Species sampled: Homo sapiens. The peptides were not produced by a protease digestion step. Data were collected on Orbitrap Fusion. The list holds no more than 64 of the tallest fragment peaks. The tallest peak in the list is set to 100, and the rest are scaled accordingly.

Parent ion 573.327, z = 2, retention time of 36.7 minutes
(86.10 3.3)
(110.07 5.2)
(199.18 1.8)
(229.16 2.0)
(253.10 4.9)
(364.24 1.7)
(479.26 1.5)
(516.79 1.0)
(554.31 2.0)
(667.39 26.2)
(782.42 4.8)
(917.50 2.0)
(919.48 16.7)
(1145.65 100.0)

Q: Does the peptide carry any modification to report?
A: None to report.

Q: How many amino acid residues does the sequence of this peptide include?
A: 11 residues long.

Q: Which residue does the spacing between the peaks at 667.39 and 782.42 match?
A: Gap of 115.03 observed, consistent with residue mass 115.03 for aspartate (D).

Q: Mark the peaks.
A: {"y2": 229.16, "y7": 667.39, "y8": 782.42, "y9": 919.48, "y10++": 516.79, "b3": 364.24, "b4": 479.26, "b9": 917.50, "a2": 199.18, "prec": 1145.65, "L/I immonium": 86.10, "H immonium": 110.07}

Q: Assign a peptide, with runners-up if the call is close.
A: IIHDPGRGAPL [firm, 99%]

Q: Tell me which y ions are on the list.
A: y2, y7, y8, y9 and y10.

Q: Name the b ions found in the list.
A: b3, b4 and b9.

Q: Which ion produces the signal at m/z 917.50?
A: The peak at m/z 917.50 is b9: the first 9 residues (IIHDPGRGA), charge 1+.